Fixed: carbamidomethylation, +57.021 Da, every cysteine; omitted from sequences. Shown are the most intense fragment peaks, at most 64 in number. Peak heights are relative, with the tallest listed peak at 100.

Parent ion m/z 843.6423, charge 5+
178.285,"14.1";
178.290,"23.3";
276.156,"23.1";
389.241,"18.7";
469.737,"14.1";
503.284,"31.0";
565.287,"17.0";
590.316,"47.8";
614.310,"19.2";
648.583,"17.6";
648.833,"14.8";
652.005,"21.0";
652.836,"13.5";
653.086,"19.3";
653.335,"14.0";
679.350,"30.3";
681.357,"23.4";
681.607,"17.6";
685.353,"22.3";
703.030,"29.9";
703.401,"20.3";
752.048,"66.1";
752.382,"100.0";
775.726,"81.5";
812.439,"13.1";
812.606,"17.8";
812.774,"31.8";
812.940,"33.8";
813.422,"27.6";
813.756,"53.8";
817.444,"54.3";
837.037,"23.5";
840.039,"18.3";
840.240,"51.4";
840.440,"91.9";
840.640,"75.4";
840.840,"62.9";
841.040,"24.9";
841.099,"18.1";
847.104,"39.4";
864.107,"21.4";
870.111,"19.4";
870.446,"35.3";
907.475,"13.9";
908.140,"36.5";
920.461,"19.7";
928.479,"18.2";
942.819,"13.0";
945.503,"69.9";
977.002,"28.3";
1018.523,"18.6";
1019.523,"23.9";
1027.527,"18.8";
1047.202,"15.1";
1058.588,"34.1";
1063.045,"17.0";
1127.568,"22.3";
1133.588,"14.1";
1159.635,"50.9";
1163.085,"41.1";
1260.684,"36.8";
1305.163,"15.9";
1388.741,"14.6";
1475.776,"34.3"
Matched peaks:
276.156 y2 +EK
389.241 y3 +L
503.284 y4 +N
590.316 y5 +S
703.401 y6 +L
817.444 y7 +N
945.503 y8 +Q
1058.588 y9 +L
1159.635 y10 +T
1260.684 y11 +T
1388.741 y12 +Q
1475.776 y13 +S
469.737 b8²⁺
920.461 b16²⁺
977.002 b17²⁺ +L
1027.527 b18²⁺ +T
685.353 b18³⁺
1063.045 b19²⁺ +A
1127.568 b20²⁺ +E
752.048 b20³⁺
1163.085 b21²⁺ +A
775.726 b21³⁺
813.422 b22³⁺ +L
847.104 b23³⁺ +T
942.819 b26³⁺ +SIS
928.479 y8-NH3
1018.523 b18-H2O²⁺
1305.163 b24-NH3²⁺
840.039 precursor-H2O⁵⁺
840.240 precursor-NH3⁵⁺
752.382 b20³⁺+i
813.756 b22³⁺+i
840.440 precursor-NH3⁵⁺+i
840.640 precursor-NH3⁵⁺+2i
840.840 precursor-NH3⁵⁺+3i
Peptide call: RLSACHNVLFTGHQAFLTAEALTSISQTTLQNLSNLEK (99%)
Modifications: only the fixed ones
Calculated mass: 4213.1590 Da
Share of listed intensity explained: 69%
Bonds covered: 21 of 37
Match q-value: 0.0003
Species: Escherichia coli
Order taken from the database: R1-V8, L9-F16, S24-I25, E37-K38

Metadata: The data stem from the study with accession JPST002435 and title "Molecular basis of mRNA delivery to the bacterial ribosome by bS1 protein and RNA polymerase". Species: Escherichia coli. Conditions of this sample: fraction: peptide SEC fraction 5. Cleavage enzyme: trypsin. Fragmentation: HCD; instrument: Orbitrap Fusion Lumos.